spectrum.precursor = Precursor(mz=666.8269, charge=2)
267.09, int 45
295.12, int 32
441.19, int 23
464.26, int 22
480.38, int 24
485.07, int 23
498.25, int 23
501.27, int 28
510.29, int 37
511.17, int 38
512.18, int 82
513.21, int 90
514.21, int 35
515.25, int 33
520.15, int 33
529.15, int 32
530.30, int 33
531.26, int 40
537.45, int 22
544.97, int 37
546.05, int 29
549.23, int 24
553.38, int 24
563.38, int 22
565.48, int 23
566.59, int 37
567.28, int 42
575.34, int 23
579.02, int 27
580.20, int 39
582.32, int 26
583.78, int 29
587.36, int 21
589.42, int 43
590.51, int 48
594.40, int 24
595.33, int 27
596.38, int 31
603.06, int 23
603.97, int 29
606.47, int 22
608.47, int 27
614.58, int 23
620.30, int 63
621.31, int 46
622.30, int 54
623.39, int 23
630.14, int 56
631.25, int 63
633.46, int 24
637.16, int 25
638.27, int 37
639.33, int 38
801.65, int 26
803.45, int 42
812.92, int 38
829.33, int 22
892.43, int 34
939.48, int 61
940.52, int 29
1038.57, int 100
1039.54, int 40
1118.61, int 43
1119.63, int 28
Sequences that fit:
  FFVGDVTGFESK [90%]
Mods: none
Formula: C63H89N13O19
Theoretical neutral mass: 1331.6398 Da
Precursor mass error: -0.4 ppm
Explained intensity: 18%
Cleavages seen: 4 of 11
Precursor neutral mass: 1331.639 Da
Order not fixed by the main ion series: G4-T7, F9-K12
Explained peaks:
267.09, int 45 a2
295.12, int 32 b2
441.19, int 23 unassigned
464.26, int 22 unassigned
480.38, int 24 unassigned
485.07, int 23 unassigned
498.25, int 23 unassigned
501.27, int 28 unassigned
510.29, int 37 y4
511.17, int 38 unassigned
512.18, int 82 unassigned
513.21, int 90 unassigned
514.21, int 35 unassigned
515.25, int 33 unassigned
520.15, int 33 unassigned
529.15, int 32 unassigned
530.30, int 33 unassigned
531.26, int 40 unassigned
537.45, int 22 unassigned
544.97, int 37 unassigned
546.05, int 29 unassigned
549.23, int 24 y5-H2O or b5-NH3
553.38, int 24 unassigned
563.38, int 22 unassigned
565.48, int 23 unassigned
566.59, int 37 unassigned
567.28, int 42 y5
575.34, int 23 unassigned
579.02, int 27 unassigned
580.20, int 39 unassigned
582.32, int 26 unassigned
583.78, int 29 unassigned
587.36, int 21 unassigned
589.42, int 43 unassigned
590.51, int 48 unassigned
594.40, int 24 unassigned
595.33, int 27 unassigned
596.38, int 31 unassigned
603.06, int 23 unassigned
603.97, int 29 unassigned
606.47, int 22 unassigned
608.47, int 27 unassigned
614.58, int 23 unassigned
620.30, int 63 unassigned
621.31, int 46 unassigned
622.30, int 54 unassigned
623.39, int 23 unassigned
630.14, int 56 unassigned
631.25, int 63 unassigned
633.46, int 24 unassigned
637.16, int 25 unassigned
638.27, int 37 unassigned
639.33, int 38 unassigned
801.65, int 26 unassigned
803.45, int 42 unassigned
812.92, int 38 unassigned
829.33, int 22 unassigned
892.43, int 34 unassigned
939.48, int 61 y9
940.52, int 29 y9 M+1
1038.57, int 100 y10
1039.54, int 40 y10 M+1
1118.61, int 43 unassigned
1119.63, int 28 unassigned

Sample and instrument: The sample originates from Trypanosoma cruzi Dm28c. Experimental condition: strain: Dm28c; genotype: wild type. Proteins were proteolysed with trypsin. Measured on LTQ Orbitrap XL ETD. Fragment m/z values are accurate only to about 0.5.